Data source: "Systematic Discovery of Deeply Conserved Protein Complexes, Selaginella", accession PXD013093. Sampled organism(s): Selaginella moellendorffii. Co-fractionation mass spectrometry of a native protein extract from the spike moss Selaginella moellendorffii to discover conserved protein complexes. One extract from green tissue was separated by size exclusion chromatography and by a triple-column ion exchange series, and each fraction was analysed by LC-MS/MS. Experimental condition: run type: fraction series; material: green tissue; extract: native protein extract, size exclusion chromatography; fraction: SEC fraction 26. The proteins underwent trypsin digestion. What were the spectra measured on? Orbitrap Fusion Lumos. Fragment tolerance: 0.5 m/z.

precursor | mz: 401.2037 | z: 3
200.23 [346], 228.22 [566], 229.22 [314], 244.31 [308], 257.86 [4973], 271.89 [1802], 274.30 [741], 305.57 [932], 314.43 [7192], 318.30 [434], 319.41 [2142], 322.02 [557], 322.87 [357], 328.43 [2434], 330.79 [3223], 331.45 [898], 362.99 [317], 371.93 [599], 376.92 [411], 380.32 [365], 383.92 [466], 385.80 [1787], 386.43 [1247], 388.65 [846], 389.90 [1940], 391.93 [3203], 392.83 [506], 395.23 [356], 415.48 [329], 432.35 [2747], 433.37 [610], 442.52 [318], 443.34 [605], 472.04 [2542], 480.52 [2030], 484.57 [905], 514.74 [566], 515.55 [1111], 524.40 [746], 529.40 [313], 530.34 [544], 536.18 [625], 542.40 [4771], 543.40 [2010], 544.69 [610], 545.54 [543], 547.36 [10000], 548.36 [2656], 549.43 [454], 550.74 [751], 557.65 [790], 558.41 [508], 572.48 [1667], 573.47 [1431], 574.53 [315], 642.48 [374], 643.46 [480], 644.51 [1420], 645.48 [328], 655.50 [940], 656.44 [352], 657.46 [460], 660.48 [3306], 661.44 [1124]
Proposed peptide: SFHAVLDNNGK [99%]
Precursor error: +0.4 ppm
Order taken from the database: S1-F2, H3-A4, N9-K11
Fragment annotation: 271.89 [b5^2] | 274.30 [y5^2] | 318.30 [y3] | 319.41 [b6-H2O^2] | 328.43 [b6^2] | 330.79 [y6^2] | 380.32 [y7^2] | 385.80 [b7^2] | 432.35 [y4] | 433.37 [y4 13C] | 443.34 [b4] | 484.57 [y9^2] | 524.40 [b5-H2O] | 542.40 [b5] | 543.40 [b5 13C] | 547.36 [y5] | 548.36 [y5 13C] | 655.50 [b6] | 656.44 [b6 13C] | 660.48 [y6] | 661.44 [y6 13C]